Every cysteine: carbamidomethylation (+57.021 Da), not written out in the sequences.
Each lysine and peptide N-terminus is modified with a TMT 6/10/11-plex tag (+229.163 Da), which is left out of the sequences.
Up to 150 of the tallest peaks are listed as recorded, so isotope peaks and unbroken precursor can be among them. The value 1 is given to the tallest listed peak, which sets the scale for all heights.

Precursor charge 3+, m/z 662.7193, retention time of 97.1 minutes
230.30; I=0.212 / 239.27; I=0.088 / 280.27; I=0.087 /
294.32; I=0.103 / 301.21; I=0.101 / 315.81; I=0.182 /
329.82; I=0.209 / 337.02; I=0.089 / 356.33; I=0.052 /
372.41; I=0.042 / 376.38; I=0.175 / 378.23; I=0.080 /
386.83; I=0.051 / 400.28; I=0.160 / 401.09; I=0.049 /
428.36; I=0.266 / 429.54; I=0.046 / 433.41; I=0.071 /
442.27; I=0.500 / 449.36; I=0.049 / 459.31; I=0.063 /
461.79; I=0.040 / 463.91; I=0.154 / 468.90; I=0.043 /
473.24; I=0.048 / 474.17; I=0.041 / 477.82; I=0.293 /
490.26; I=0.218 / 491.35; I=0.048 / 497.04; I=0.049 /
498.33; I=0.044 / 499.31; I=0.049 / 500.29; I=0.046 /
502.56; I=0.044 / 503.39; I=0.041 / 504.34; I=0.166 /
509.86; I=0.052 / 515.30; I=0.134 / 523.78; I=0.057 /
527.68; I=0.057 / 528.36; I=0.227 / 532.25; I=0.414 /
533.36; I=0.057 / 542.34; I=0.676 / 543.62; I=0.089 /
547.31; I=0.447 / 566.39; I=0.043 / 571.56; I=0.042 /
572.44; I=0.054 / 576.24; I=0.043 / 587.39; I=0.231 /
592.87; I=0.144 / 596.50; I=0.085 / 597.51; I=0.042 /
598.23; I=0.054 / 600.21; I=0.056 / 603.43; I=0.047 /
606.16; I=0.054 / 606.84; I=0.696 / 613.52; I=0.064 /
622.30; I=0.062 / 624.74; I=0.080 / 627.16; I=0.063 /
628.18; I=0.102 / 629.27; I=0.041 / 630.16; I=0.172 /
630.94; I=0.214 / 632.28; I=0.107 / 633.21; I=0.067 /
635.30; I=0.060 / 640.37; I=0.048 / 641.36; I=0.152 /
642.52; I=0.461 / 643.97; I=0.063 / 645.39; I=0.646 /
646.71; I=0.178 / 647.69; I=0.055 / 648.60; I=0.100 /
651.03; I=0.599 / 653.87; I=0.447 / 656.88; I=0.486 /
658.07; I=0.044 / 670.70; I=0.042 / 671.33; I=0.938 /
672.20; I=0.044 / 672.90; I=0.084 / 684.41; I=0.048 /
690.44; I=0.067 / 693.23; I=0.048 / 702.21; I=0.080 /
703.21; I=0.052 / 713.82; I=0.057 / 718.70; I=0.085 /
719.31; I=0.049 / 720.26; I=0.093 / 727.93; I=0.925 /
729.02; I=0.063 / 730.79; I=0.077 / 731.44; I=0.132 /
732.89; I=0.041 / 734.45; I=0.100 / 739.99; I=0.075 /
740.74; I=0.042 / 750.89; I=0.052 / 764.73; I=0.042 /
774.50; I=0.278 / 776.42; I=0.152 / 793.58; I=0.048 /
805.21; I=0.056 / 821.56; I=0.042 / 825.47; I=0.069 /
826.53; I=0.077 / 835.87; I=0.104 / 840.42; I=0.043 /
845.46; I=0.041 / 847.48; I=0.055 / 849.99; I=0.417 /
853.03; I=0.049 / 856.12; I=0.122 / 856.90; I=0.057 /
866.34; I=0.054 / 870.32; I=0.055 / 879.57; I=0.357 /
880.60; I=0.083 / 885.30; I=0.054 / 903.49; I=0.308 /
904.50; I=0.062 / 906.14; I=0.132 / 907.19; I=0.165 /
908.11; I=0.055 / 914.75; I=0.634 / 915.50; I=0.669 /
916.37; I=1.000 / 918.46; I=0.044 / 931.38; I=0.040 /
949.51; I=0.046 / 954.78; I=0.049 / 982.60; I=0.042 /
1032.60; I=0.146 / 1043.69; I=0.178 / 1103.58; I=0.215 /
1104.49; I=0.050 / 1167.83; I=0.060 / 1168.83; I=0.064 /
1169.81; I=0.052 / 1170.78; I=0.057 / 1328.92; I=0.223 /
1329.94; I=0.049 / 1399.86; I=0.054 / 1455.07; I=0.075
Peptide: KAPQAEEELPFLR, 99%
PTMs: only the fixed ones
Molecular formula: C85[13C]8H150N20[15N]2O25
Explained intensity: 37%
Bonds covered: 11 of 12
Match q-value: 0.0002
Neutral mass: 1985.136 Da
Peak annotations: 532.25 (y4); 645.39 (y5); 774.50 (y6); 903.49 (y7); 1032.60 (y8); 1103.58 (y9); 587.39 (b1); 294.32 (b1^2); 329.82 (b2^2); 378.23 (b3^2); 442.27 (b4^2); 477.82 (b5^2); 542.34 (b6^2); 606.84 (b7^2); 671.33 (b8^2); 727.93 (b9^2); 776.42 (b10^2); 849.99 (b11^2); 515.30 (y4-NH3); 641.36 (b2-NH3); 656.88 (prec-H2O^3); 904.50 (y7 isotope); 1104.49 (y9 isotope)

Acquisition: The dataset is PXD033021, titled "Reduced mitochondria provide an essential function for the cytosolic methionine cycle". The sample was prepared from Paratrimastix pyriformis. Enzyme: trypsin. Acquisition: CID on Orbitrap Fusion. Low-resolution MS/MS; allow 0.5 m/z on fragment masses.